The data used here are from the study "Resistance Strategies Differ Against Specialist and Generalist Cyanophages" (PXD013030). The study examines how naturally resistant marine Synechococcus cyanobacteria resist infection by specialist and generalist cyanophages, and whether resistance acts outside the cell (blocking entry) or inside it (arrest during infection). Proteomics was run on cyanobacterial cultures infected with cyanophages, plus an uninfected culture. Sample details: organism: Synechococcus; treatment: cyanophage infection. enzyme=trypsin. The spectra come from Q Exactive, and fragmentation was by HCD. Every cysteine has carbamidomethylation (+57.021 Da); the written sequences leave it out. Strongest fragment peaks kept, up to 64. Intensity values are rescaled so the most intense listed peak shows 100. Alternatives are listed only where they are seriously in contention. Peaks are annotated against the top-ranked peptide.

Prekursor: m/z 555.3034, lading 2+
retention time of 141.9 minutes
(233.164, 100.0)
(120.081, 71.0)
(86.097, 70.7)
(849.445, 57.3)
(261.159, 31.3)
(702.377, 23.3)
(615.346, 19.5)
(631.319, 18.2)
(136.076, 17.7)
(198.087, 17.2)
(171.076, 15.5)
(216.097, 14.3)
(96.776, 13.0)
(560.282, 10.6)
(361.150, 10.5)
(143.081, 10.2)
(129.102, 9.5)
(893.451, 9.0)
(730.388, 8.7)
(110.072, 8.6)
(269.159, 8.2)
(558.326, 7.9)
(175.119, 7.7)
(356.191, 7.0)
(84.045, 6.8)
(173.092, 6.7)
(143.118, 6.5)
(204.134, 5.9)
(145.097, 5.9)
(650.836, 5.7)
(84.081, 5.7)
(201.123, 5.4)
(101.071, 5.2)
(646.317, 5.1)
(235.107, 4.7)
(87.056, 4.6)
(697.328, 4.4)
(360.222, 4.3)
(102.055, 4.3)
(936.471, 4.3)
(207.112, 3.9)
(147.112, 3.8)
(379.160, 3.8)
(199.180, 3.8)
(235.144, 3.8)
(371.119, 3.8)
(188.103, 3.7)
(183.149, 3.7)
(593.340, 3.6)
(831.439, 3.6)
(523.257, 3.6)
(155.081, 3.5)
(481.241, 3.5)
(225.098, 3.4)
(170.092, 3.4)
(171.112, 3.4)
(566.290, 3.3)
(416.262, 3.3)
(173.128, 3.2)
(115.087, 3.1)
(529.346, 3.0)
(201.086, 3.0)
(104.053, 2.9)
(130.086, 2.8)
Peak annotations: y1 +K (147.112), y2 +G (204.134), y4 +GV (360.222), y6 +PT (558.326), y7 +G (615.346), y8 +S (702.377), y9 +F (849.445), b2 +FI (261.159), y1-H2O (129.102), y1-NH3 (130.086), y9-H2O (831.439), b6-H2O (631.319), a2 (233.164), int. GP (155.081), int. FS-CO (207.112), int. FS (235.107), immonium K-NH3 (84.081), immonium L/I (86.097), immonium F (120.081)
Proposed sequence: FIFSGPTGVGK (confidence 99%)
Mods: none
Elemental formula: C53H80N12O14
Monoisotopic mass: 1108.5917 Da
Share of listed intensity explained: 61%
Cleavages seen: 7 of 10
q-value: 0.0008
Peptide ends: one end was not made by the enzyme
Order taken from the database: F1-I2, P6-T7, G8-V9